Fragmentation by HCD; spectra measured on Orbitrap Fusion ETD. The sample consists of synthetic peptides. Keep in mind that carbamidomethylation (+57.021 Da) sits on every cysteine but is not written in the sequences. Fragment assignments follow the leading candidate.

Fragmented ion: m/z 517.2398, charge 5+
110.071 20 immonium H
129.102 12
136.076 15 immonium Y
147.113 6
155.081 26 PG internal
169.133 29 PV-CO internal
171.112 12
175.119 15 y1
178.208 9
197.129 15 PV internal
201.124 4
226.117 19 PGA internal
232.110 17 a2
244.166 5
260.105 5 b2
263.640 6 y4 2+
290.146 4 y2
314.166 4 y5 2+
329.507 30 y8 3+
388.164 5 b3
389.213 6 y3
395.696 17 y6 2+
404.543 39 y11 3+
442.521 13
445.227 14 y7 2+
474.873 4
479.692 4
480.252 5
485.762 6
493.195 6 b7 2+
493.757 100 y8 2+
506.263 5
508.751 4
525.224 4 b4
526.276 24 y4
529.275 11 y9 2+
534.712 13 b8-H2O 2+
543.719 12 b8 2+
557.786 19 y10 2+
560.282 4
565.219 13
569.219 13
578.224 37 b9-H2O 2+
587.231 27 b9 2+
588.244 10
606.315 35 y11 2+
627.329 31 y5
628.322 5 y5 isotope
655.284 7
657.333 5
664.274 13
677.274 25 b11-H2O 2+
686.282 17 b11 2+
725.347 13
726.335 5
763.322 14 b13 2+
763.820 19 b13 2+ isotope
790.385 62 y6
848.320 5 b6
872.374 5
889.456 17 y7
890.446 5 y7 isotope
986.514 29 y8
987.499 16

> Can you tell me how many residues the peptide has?
Peptide length = 22 residues.

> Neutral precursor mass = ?
That works out to 2581.163 Da: (m/z − 1.00728) × 5.

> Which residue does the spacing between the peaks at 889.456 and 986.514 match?
Peak-to-peak difference 97.058; matches proline (P), residue mass 97.053.

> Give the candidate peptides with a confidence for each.
1. CVQHYCHTSPTPGAPVYTHVDR [0.99]

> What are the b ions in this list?
b2, b3, b4, b6, b7, b8, b9, b11 and b13.

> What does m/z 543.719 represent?
m/z 543.719 is identified as b8 2+, representing the first 8 residues (CVQHYCHT), charge 2+.

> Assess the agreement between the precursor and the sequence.
The theoretical m/z is 517.2391, which gives an error of +1.4 ppm.